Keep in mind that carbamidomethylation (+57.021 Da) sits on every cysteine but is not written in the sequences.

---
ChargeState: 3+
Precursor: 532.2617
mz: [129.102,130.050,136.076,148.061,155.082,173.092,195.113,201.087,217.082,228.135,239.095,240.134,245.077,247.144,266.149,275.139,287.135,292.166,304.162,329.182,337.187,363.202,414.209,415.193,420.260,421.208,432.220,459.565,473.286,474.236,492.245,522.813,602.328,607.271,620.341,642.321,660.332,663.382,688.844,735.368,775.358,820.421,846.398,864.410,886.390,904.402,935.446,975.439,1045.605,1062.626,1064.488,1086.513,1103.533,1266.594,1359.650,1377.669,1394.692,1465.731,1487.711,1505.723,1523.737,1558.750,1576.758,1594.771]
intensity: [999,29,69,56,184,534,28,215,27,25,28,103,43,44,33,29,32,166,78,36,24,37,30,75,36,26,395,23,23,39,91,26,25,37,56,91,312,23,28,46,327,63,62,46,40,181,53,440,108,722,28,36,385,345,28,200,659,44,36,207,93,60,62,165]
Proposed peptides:
1. AEKYKAEDEVQRE, high
Modifications: none
Molecular formula: C67H107N19O26
Calculated mass: 1593.7635 Da
Bonds covered: 12 of 12
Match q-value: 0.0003
Precursor neutral mass: 1593.763 Da
Stretches of unproven order: none
Interpreted peaks:
130.050	y1-H2O
136.076	immonium Y
148.061	y1
173.092	a2
201.087	b2
217.082	internal ED-CO
228.135	internal VQ
245.077	internal ED
266.149	y4^2+
287.135	y2-NH3
292.166	internal KY
304.162	y2
329.182	b3
337.187	b6-H2O^2+
363.202	internal YKA
414.209	y3-H2O
415.193	y3-NH3
420.260	internal KYK
421.208	internal EKY
432.220	y3
474.236	b4-H2O
492.245	b4
602.328	b5-H2O
620.341	b5
642.321	y5-H2O
660.332	y5
688.844	y11-H2O^2+
775.358	y6
820.421	b7
886.390	y7-H2O
904.402	y7
935.446	b8
975.439	y8
1064.488	b9
1086.513	y9-NH3
1103.533	y9
1266.594	y10
1377.669	y11-NH3
1394.692	y11
1505.723	y12-H2O
1523.737	y12
1594.771	precursor

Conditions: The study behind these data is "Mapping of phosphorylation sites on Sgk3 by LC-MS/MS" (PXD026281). Organism: Homo sapiens. Sample conditions: strain: HEK 293T cells (expression host); material: purified recombinant Sgk3 protein; extract: GluC digest. The protease used was Glu-C. The mass spectrometer was Q Exactive. Fragment peaks have been charge-reduced to 1+ wherever their charge could be determined.